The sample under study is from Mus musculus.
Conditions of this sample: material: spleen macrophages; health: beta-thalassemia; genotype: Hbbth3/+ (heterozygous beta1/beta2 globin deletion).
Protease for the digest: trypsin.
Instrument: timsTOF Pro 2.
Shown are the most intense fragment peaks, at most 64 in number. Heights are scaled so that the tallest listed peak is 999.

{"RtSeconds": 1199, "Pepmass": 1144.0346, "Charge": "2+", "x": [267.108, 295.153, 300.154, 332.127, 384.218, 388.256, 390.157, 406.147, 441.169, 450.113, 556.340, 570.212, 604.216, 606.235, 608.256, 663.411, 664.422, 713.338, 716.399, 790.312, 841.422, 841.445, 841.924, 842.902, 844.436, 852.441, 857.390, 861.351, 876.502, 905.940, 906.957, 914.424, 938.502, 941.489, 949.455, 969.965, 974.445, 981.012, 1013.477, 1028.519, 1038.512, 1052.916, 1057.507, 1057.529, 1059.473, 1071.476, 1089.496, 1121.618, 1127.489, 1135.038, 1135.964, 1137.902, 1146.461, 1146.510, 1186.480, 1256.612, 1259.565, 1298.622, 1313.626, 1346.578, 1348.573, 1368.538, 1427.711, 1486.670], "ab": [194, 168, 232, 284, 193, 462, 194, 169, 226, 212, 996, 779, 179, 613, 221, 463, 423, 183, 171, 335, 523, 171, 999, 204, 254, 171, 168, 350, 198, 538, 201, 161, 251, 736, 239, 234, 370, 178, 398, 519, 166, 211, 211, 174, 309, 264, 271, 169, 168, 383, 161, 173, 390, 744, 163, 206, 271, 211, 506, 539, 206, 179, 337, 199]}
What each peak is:
388.256 y4
556.340 y6
844.436 y9
941.489 y10
1028.519 y11
1256.612 y15
1313.626 y16
841.422 y20++
905.940 y21++
969.965 y23++
1013.477 y24++
606.235 b7
790.312 b9
861.351 b10
974.445 b11
1259.565 b16
1346.578 b17
1127.489 b14-H2O
1135.038 precursor-H2O++
841.924 y20++ 13C
Peptide call: SSSSGAEPSALGGGGGSPGAC[+57.0215]PALGAK [0.99]
Molecular formula: C92H151N29O37S | Calculated mass: 2286.0546 Da | Error: +0.0 ppm | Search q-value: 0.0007 | Protein: Reticulon-3 (Rtn3, Q9ES97) | Species: Mus musculus | Precursor neutral mass: 2286.055 Da | Stretches of unproven order: G5-A6, P8-S9, G19-C21, P22-A23, L24-K27